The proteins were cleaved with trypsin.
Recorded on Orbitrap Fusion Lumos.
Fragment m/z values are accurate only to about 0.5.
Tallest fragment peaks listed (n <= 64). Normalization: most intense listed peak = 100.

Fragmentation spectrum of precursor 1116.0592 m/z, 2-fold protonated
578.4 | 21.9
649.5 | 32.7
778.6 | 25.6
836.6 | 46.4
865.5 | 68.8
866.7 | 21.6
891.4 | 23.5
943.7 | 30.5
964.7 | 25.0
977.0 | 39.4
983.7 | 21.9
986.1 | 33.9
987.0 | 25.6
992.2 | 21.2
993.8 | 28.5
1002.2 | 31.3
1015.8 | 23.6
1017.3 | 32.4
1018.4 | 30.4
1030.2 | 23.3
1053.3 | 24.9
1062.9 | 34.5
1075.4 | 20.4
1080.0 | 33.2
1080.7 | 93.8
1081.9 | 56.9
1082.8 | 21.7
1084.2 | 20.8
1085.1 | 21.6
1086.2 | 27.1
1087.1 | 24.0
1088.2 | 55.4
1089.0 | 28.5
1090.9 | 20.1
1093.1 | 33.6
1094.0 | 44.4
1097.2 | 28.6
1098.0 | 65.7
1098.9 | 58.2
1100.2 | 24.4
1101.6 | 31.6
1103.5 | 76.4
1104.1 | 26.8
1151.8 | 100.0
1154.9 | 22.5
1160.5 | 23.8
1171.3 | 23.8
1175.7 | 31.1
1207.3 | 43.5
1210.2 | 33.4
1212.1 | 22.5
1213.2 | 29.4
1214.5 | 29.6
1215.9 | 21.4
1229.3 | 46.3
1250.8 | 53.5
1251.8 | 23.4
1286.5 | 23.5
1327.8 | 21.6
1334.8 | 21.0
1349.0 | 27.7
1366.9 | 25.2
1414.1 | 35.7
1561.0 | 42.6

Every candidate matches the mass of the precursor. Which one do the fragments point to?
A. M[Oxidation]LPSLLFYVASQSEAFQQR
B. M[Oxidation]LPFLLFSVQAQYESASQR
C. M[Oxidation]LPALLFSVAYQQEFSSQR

A. Matching the b and y ions to the spectrum gives 12 for A, 1 for B and 1 for C.

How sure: 0.99
Ion assignments: 578.4 = y(4), 649.5 = y(5), 778.6 = y(6), 865.5 = y(7), 993.8 = y(8), 1250.8 = y(11), 1414.1 = y(12), 1561.0 = y(13), 986.1 = y(17)++, 1366.9 = b(12), 1349.0 = b(12)-H2O, 1080.7 = y(9) or b(9), 1151.8 = y(10) or b(10), 866.7 = y(7) iso1, 1251.8 = y(11) iso1